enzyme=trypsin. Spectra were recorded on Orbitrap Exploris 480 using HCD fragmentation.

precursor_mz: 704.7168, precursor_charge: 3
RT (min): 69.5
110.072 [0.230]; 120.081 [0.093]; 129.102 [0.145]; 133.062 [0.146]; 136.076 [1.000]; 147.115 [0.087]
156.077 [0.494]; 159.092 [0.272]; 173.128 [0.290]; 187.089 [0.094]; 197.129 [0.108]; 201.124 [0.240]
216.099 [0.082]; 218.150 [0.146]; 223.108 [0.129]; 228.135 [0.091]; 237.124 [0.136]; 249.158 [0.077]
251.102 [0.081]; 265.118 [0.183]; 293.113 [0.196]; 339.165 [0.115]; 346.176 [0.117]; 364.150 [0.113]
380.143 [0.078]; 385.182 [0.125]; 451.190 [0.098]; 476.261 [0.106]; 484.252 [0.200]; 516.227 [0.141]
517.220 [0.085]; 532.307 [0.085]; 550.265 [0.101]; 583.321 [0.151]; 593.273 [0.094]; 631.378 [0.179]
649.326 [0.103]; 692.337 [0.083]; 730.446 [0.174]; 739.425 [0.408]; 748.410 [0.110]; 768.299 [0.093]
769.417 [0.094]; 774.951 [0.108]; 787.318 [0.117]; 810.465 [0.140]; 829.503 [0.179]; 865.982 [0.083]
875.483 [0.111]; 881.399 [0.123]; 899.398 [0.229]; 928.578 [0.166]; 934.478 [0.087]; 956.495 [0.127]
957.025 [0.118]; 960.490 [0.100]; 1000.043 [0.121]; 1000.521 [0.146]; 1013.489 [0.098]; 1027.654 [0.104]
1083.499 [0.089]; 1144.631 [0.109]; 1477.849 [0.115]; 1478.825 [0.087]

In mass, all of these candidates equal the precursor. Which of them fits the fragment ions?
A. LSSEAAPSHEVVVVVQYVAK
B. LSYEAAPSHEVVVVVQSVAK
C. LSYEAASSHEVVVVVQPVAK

Answer: B

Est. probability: 0.99
Assigned peaks: 110.072 -> imm. H | 129.102 -> y1-H2O+ | 136.076 -> imm. Y | 147.115 -> y1+ | 173.128 -> a2+ | 201.124 -> b2+ | 216.099 -> internal QS | 218.150 -> y2+ | 223.108 -> internal SY-CO | 228.135 -> internal VQ | 251.102 -> internal SY | 265.118 -> internal YE-CO | 293.113 -> internal YE | 346.176 -> b3-H2O+ | 364.150 -> internal YEA | 380.143 -> internal SYE | 532.307 -> y5+ | 550.265 -> internal PSHEV | 631.378 -> y6+ | 730.446 -> y7+ | 739.425 -> y14++ | 774.951 -> y15++ | 810.465 -> y16++ | 829.503 -> y8+ | 865.982 -> y17-H2O++ | 928.578 -> y9+ | 956.495 -> y18++ | 1000.043 -> y19++ | 1027.654 -> y10+ | 1477.849 -> y14+